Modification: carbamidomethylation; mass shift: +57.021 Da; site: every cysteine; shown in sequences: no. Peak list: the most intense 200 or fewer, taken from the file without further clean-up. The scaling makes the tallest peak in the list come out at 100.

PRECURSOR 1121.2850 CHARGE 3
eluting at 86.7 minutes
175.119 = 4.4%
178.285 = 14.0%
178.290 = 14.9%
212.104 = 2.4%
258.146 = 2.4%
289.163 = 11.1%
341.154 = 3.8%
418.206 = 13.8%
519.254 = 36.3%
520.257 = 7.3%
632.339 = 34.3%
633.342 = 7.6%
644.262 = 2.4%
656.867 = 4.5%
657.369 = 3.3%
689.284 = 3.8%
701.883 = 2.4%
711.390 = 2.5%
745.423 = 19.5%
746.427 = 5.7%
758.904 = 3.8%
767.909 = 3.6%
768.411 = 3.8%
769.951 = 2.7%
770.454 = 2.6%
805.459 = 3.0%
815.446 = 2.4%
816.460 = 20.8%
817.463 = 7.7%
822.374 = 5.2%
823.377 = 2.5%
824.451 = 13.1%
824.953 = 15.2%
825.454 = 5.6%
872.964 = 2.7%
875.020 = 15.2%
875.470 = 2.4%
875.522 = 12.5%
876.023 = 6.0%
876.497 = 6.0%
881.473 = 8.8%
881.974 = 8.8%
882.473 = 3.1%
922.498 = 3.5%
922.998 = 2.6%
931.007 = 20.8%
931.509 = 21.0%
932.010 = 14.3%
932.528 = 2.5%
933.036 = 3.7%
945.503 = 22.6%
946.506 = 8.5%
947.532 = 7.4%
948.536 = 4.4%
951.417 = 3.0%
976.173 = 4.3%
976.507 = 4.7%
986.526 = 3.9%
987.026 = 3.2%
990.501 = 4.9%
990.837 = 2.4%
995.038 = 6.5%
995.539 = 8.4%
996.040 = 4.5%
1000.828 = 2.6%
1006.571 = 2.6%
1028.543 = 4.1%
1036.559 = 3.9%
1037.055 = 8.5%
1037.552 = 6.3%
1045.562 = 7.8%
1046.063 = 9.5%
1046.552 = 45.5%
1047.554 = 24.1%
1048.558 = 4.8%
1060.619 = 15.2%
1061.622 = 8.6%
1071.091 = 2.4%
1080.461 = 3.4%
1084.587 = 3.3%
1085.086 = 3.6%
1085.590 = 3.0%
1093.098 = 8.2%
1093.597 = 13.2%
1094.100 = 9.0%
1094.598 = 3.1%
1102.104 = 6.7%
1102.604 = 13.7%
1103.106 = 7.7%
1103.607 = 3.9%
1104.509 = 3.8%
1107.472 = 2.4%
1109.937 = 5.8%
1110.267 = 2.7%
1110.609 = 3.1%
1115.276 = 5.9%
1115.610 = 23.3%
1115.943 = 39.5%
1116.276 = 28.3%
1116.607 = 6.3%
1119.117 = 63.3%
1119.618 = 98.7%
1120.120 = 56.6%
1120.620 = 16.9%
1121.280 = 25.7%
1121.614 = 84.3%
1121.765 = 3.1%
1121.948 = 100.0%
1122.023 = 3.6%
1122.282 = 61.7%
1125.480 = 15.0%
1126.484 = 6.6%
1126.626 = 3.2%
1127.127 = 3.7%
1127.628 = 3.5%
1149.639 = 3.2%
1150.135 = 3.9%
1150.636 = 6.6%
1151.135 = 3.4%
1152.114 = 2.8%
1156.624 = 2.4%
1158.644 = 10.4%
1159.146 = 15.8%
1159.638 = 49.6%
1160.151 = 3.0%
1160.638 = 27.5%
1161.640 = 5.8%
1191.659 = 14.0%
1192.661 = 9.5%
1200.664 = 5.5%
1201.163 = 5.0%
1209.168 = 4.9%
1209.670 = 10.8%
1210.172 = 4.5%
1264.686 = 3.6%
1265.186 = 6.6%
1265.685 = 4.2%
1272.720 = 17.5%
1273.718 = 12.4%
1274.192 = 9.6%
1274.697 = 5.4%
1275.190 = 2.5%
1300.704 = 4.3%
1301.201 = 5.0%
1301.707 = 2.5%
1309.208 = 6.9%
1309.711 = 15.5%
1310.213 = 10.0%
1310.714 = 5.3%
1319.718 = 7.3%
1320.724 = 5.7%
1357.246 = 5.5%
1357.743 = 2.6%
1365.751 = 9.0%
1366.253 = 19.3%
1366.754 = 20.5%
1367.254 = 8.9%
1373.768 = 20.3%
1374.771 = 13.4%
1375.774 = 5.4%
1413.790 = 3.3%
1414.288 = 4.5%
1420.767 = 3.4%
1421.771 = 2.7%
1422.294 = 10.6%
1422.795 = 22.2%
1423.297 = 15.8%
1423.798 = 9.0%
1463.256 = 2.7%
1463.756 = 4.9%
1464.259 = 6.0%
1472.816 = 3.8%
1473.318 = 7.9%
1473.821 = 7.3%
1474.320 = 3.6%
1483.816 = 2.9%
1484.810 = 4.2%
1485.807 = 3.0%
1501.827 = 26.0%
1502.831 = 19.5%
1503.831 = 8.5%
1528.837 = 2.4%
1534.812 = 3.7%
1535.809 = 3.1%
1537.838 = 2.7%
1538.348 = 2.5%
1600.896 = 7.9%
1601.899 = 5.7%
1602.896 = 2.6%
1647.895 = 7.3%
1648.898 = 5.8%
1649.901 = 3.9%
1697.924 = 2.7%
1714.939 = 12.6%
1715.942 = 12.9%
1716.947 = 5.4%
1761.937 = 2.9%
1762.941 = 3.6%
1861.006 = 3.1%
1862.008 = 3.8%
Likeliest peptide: VGTLPSHLAALMQTNINVQTLLTEAILTENR
Confidence: firm, 99%
Modified residues: none
Elemental formula: C146H249N41O47S
Theoretical neutral mass: 3360.8075 Da
Share of listed intensity explained: 77%
Cleavages seen: 24 of 30
From protein: Alpha-galactosidase (melA, P06720)
Protein's organism: Escherichia coli
Order taken from the database: V1-T3, L4-L8
Marked peaks:
175.12,y1
289.16,y2
418.21,y3
519.25,y4
632.34,y5
745.42,y6
816.46,y7
945.50,y8
1046.55,y9
1159.64,y10
1272.72,y11
1373.77,y12
1501.83,y13
1600.90,y14
1714.94,y15
258.15,b3
805.46,b8
876.50,b9
947.53,b10
1060.62,b11
1191.66,b12
1319.72,b13
1420.77,b14
1534.81,b15
767.91,b15(2+)
1647.90,b16
824.45,b16(2+)
1761.94,b17
881.47,b17(2+)
1861.01,b18
931.01,b18(2+)
995.04,b19(2+)
1045.56,b20(2+)
1102.10,b21(2+)
1158.64,b22(2+)
1209.17,b23(2+)
1309.21,b25(2+)
1365.75,b26(2+)
1422.29,b27(2+)
1472.82,b28(2+)
1028.54,y9-18
1483.82,y13-18
1484.81,y13-17
1697.92,y15-17
701.88,b14-18(2+)
758.90,b15-18(2+)
815.45,b16-18(2+)
872.96,b17-17(2+)
922.50,b18-17(2+)
986.53,b19-17(2+)
1036.56,b20-18(2+)
1037.06,b20-17(2+)
1093.10,b21-18(2+)
1093.60,b21-17(2+)
1149.64,b22-18(2+)
1200.66,b23-17(2+)
1264.69,b24-18(2+)
1265.19,b24-17(2+)
1300.70,b25-17(2+)
1357.25,b26-17(2+)
1413.79,b27-17(2+)
1528.84,b29-17(2+)
1115.28,p-18(3+)
1115.61,p-17(3+)
1121.28,p(3+)
520.26,y4 M+1
633.34,y5 M+1
746.43,y6 M+1
768.41,b15(2+) M+1
817.46,y7 M+1
824.95,b16(2+) M+1
825.45,b16(2+) M+2
881.97,b17(2+) M+1
882.47,b17(2+) M+2
923.00,b18-17(2+) M+1
931.51,b18(2+) M+1
932.01,b18(2+) M+2
946.51,y8 M+1
948.54,b10 M+1
987.03,b19-17(2+) M+1
995.54,b19(2+) M+1
996.04,b19(2+) M+2
1037.55,b20-17(2+) M+1
1046.06,b20(2+) M+1
1047.55,y9 M+1
1048.56,y9 M+2
1061.62,b11 M+1
1094.10,b21-17(2+) M+1
1094.60,b21-17(2+) M+2
1102.60,b21(2+) M+1
1103.11,b21(2+) M+2
1103.61,b21(2+) M+3
1115.94,p-17(3+) M+1
1116.28,p-17(3+) M+2
1116.61,p-17(3+) M+3
1121.61,p(3+) M+1
1121.95,p(3+) M+2
1122.28,p(3+) M+3
1150.14,b22-18(2+) M+1
1150.64,b22-18(2+) M+2
1151.14,b22-18(2+) M+3
1159.15,b22(2+) M+1
1160.64,y10 M+1
1161.64,y10 M+2
1192.66,b12 M+1
1201.16,b23-17(2+) M+1
1209.67,b23(2+) M+1
1210.17,b23(2+) M+2
1265.69,b24-17(2+) M+1
1273.72,y11 M+1
1301.20,b25-17(2+) M+1
1301.71,b25-17(2+) M+2
1309.71,b25(2+) M+1
1310.21,b25(2+) M+2
1310.71,b25(2+) M+3
1320.72,b13 M+1
1357.74,b26-17(2+) M+1
1366.25,b26(2+) M+1
1366.75,b26(2+) M+2
1367.25,b26(2+) M+3
1374.77,y12 M+1
1375.77,y12 M+2
1414.29,b27-17(2+) M+1
1421.77,b14 M+1
1422.80,b27(2+) M+1
1423.30,b27(2+) M+2
1423.80,b27(2+) M+3
1473.32,b28(2+) M+1
1473.82,b28(2+) M+2
1474.32,b28(2+) M+3
1485.81,y13-17 M+1
1502.83,y13 M+1
1503.83,y13 M+2
1535.81,b15 M+1
1601.90,y14 M+1
1602.90,y14 M+2
1648.90,b16 M+1
1649.90,b16 M+2
1715.94,y15 M+1
1716.95,y15 M+2
1762.94,b17 M+1
1862.01,b18 M+1

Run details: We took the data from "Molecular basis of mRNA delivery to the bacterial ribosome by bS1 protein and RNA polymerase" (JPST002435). Sampled organism(s): Escherichia coli. The sample: fraction: peptide SEC fraction 5. The proteins had been digested by trypsin. Setup: Orbitrap Fusion Lumos, HCD.